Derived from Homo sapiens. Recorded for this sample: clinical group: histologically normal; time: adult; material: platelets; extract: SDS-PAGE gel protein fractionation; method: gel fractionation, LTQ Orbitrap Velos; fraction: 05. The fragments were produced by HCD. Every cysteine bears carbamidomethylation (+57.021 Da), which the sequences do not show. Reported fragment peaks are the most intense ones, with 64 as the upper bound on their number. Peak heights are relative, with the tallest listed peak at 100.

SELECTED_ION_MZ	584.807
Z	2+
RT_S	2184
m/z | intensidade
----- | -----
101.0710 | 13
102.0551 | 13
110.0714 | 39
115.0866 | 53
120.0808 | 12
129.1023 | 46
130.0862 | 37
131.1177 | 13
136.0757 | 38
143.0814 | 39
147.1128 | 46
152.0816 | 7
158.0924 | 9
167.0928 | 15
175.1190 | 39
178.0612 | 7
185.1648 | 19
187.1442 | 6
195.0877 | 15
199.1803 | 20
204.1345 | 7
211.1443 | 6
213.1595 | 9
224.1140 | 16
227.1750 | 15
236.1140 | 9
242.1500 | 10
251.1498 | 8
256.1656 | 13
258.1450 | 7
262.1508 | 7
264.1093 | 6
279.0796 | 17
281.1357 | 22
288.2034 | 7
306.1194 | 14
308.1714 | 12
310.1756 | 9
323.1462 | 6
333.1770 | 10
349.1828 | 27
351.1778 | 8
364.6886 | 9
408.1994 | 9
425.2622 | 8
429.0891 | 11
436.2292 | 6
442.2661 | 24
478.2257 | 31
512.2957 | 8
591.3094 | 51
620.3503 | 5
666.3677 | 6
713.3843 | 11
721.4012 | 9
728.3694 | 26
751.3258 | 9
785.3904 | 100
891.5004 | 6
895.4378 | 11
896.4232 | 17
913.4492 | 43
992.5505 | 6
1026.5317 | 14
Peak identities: 175.1190 -> y1 | 262.1508 -> y2 | 349.1828 -> y3 | 478.2257 -> y4 | 591.3094 -> y5 | 728.3694 -> y6 | 364.6886 -> y6++ | 785.3904 -> y7 | 913.4492 -> y8 | 1026.5317 -> y9 | 143.0814 -> b1 | 256.1656 -> b2 | 158.0924 -> y1-NH3 | 895.4378 -> y8-H2O | 896.4232 -> y8-NH3 | 115.0866 -> a1 | 167.0928 -> int(GH-CO) | 195.0877 -> int(GH) | 242.1500 -> int(LQ) | 251.1498 -> int(HL) | 308.1714 -> int(GHL) | 323.1462 -> int(QGH) | 436.2292 -> int(LQGH) | 101.0710 -> Imm-Q | 102.0551 -> Imm-E | 110.0714 -> Imm-H
ID: [Carbamyl]-VLQGHLESSR
ID confidence: near certain, 99%
Mods: carbamylation on the N-terminus | Chemical formula: C48H81N17O17 | Bond coverage: 9 of 9 | Organism: Homo sapiens